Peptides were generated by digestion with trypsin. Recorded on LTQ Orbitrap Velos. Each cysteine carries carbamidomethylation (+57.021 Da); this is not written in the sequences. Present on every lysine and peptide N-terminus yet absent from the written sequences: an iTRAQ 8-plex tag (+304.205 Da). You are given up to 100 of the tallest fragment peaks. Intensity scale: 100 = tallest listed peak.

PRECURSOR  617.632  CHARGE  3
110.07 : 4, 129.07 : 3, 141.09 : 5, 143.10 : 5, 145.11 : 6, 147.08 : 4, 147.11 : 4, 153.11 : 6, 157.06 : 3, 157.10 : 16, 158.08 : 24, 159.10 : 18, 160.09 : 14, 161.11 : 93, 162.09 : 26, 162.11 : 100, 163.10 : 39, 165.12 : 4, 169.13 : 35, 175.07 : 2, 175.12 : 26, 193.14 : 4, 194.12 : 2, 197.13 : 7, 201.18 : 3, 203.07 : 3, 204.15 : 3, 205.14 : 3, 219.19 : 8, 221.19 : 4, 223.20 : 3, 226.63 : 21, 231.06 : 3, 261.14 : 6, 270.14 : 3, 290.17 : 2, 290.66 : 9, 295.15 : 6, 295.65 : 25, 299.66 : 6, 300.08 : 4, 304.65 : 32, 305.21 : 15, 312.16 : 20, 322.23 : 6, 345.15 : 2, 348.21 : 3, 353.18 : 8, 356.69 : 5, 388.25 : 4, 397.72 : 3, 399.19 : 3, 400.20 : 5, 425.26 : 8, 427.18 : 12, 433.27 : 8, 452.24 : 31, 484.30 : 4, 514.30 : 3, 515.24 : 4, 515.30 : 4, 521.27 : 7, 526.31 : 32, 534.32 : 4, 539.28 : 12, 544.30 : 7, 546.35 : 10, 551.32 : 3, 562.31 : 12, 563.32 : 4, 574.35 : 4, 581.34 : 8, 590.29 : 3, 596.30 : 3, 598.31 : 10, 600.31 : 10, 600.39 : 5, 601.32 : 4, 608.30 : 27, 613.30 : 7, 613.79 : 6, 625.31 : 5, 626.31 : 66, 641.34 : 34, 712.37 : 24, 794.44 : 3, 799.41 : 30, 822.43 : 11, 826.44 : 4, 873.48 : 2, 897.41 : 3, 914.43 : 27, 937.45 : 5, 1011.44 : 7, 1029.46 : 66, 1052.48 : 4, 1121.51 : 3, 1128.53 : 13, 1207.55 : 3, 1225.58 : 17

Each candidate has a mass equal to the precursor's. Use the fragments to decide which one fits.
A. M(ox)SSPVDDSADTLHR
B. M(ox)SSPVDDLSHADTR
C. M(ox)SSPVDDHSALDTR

Selected: A, M(ox)SSPVDDSADTLHR. For the b and y ions, the match counts are 20 for A, 15 for B and 15 for C.

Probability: 0.99
Peak assignments: {"H immonium": 110.07, "y1": 175.12, "y2-NH3": 295.15, "intact tag": 305.21, "int(PVD)": 312.16, "y6++": 356.69, "int(SPVD)": 399.19, "y7++": 400.20, "y3": 425.26, "int(PVDD)": 427.18, "b1": 452.24, "y9++": 515.24, "b2-H2O": 521.27, "y4": 526.31, "b2": 539.28, "b3-CH4SO": 562.31, "precursor-CH4SO+++": 596.30, "a3": 598.31, "b3-H2O": 608.30, "y11++": 613.30, "b3": 626.31, "y5": 641.34, "y6": 712.37, "a5": 794.44, "y7": 799.41, "b5": 822.43, "y8-NH3": 897.41, "y8": 914.43, "b6": 937.45, "y9-H2O": 1011.44, "y9": 1029.46, "b7": 1052.48, "b8-H2O": 1121.51, "y10": 1128.53, "y11-H2O": 1207.55, "y11": 1225.58}